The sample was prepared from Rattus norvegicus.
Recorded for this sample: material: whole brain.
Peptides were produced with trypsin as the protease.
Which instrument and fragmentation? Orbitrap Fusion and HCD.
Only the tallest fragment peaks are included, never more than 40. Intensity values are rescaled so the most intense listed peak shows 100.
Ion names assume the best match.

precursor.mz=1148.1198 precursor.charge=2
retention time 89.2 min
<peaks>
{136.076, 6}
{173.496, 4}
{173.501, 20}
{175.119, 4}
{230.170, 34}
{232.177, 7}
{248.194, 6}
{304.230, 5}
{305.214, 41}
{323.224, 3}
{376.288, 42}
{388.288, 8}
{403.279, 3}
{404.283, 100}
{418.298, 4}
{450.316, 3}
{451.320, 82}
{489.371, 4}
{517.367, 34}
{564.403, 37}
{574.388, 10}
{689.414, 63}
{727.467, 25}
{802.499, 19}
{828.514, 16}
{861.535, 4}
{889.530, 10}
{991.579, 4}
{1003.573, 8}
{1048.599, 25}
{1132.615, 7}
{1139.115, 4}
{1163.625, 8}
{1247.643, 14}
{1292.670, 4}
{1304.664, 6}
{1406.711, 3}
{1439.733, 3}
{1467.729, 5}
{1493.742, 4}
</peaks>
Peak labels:
451.32,y1
564.40,y2
727.47,y3
828.51,y4
991.58,y5
1048.60,y6
1163.63,y7
1292.67,y8
1406.71,y9
1493.74,y10
404.28,b1
517.37,b2
574.39,b3
689.41,b4
802.50,b5
889.53,b6
1003.57,b7
1132.62,b8
1247.64,b9
1304.66,b10
1467.73,b11
376.29,a1
489.37,a2
861.54,a6
1439.73,a11
1139.12,p-H2O++
136.08,imm. Y
305.21,cleaved tag
Matches:
#1 [TMTpro]-VLGDLSNEDGYTYLK[TMTpro] - 0.99
Chemical formula: C91[13C]14H165N19[15N]4O33; Theoretical neutral mass: 2294.2291 Da; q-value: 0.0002; Order taken from the database: none